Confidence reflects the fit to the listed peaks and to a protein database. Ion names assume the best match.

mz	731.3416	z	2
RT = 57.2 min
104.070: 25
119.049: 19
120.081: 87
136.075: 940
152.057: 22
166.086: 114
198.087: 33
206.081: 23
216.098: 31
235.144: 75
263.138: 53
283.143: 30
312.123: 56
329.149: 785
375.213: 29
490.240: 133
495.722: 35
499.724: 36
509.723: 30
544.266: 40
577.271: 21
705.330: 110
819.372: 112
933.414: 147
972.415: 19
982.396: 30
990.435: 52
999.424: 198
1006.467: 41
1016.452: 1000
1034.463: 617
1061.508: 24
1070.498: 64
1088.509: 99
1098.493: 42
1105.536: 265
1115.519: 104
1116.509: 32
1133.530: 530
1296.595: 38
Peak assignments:
120.081  immonium F
136.075  immonium Y
166.086  y1
198.087  SQ-H2O internal
216.098  SQ internal
235.144  VY-CO internal
263.138  VY internal
329.149  y2
375.213  b3
490.240  b4
577.271  b5
705.330  b6
819.372  b7
933.414  b8
1006.467  a9
1016.452  b9-H2O
1034.463  b9
1105.536  a10
1115.519  b10-H2O
1116.509  b10-NH3
1133.530  b10
1296.595  b11
Suggested sequence: RAFDSQNNTVYF (0.99)
Mods: none
Chemical formula: C65H92N18O21
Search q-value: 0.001
Protein's organism: Homo sapiens
Precursor neutral mass: 1460.669 Da
Residues the ladder does not order: R1-F3

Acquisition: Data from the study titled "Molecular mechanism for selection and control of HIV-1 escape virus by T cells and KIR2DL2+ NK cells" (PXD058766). The study's record names Homo sapiens and Human immunodeficiency virus 1. Sample details: strain: CD4.221-C*12:02; material: B lymphoblastoid cells; treatment: HIV-1 NL4-3 infection; genotype: virus wild type; time: 3 days post infection; extract: HLA class I peptides (W6/32 immunoprecipitation); fraction: odd fraction pool. The experiment did not involve protease digestion of the sample. Spectrometer: Q Exactive HF.